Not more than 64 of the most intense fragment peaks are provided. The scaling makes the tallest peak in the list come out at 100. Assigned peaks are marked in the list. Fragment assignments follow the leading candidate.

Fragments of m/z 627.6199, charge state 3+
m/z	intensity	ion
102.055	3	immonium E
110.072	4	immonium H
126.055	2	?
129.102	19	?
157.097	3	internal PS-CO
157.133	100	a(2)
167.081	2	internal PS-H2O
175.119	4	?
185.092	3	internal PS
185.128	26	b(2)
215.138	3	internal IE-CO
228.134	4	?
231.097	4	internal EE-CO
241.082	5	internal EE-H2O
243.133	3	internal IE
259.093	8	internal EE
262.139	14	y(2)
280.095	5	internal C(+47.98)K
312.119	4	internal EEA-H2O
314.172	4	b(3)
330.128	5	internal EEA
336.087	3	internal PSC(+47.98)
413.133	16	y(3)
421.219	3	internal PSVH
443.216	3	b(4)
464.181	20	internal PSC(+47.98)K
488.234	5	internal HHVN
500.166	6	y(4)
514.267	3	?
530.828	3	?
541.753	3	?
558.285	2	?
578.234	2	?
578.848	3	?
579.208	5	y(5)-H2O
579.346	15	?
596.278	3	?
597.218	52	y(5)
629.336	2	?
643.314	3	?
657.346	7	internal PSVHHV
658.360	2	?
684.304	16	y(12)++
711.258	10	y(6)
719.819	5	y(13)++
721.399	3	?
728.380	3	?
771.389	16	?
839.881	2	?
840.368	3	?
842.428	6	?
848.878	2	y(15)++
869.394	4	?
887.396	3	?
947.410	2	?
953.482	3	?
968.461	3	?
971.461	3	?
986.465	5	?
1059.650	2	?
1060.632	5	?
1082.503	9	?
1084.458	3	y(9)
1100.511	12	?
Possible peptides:
#1 AIEEAPSVHHVNPSC(+47.98)KD	90%
Monoisotopic mass: 1879.8370 Da; Mass error: +0.4 ppm; Share of listed intensity explained: 69%; Cleavages seen: 10 of 16; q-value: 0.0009; Protein match: Prostaglandin E synthase 2 (Ptges2, Q8BWM0); Protein positions: 368-384; Species: Mus musculus; Measured neutral mass: 1879.838 Da

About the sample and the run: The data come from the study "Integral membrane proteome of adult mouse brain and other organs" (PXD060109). Derived from Mus musculus. Experimental condition: genotype: wild type; material: kidney; extract: integral membrane fraction (carbonate-extracted); time: adult. Enzyme: trypsin.